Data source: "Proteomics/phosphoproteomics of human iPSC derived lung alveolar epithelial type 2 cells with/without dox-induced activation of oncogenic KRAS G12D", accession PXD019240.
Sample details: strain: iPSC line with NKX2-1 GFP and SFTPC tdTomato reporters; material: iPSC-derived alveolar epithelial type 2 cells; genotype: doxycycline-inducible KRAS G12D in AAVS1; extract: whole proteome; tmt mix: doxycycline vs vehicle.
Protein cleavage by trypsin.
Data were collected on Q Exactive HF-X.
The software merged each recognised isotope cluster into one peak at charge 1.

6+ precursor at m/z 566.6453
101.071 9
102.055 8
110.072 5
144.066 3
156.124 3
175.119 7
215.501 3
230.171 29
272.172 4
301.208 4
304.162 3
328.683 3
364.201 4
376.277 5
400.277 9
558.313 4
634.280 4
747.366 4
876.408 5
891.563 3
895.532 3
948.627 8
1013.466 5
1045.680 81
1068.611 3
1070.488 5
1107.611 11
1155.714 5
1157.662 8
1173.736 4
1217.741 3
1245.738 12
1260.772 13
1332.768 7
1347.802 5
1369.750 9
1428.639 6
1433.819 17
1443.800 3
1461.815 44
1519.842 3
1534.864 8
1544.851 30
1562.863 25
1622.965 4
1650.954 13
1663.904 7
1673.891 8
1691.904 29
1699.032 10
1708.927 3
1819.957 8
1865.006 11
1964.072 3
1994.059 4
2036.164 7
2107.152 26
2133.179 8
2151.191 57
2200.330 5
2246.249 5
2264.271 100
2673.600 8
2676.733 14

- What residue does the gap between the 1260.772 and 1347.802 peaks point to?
  The gap amounts to 87.030; the matching residue is serine (S) at residue mass 87.032.

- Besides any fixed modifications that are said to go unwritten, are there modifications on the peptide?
  Yes, as follows: a TMT 6/10/11-plex tag on the N-terminus, a TMT 6/10/11-plex tag on K1, a TMT 6/10/11-plex tag on K19 and a TMT 6/10/11-plex tag on K21.

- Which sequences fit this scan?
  {"[TMT6plex]-K[TMT6plex]RPFEESETEQNNSSQPSK[TMT6plex]QK[TMT6plex]": "99%"}

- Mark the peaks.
  376.277 is y(1) +K[TMT6plex] | 948.627 is y(4) +SK[TMT6plex]Q | 1045.680 is y(5) +P | 1173.736 is y(6) +Q | 1260.772 is y(7) +S | 1347.802 is y(8) +S | 1245.738 is b(6) | 1332.768 is b(7) +S | 1461.815 is b(8) +E | 1562.863 is b(9) +T | 1691.904 is b(10) +E | 1819.957 is b(11) +Q | 1443.800 is b(8)-H2O | 1544.851 is b(9)-H2O | 1673.891 is b(10)-H2O | 1217.741 is a(6) | 1433.819 is a(8) | 1534.864 is a(9) | 1663.904 is a(10) | 101.071 is Imm-Q | 102.055 is Imm-E | 230.171 is intact tag